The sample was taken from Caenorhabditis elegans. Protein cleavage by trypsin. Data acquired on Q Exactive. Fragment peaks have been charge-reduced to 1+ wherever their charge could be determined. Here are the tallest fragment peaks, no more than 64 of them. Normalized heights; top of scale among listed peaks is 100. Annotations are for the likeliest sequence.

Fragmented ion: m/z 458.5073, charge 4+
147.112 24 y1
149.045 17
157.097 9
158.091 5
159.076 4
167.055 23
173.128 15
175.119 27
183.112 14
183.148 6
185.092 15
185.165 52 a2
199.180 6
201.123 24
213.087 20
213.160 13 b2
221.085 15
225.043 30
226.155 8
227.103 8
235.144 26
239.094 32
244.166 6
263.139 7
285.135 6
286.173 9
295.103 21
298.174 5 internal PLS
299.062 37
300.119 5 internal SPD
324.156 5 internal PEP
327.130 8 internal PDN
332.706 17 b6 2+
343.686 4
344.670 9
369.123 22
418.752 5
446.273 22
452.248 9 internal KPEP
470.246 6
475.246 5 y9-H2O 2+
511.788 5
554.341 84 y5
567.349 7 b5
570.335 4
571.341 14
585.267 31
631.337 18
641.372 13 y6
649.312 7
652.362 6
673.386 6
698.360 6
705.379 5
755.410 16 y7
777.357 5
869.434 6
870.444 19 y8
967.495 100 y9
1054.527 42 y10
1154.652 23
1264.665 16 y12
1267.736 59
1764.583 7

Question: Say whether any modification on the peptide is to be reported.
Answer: No, there is none to report.

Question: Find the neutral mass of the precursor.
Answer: 1830.000 Da, from (m/z − 1.00728) × 4.

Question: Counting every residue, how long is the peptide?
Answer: Number of residues: 17.

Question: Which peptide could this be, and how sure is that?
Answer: VIKPEPLSPDNSPPRGK
Confidence in the match: high, 99%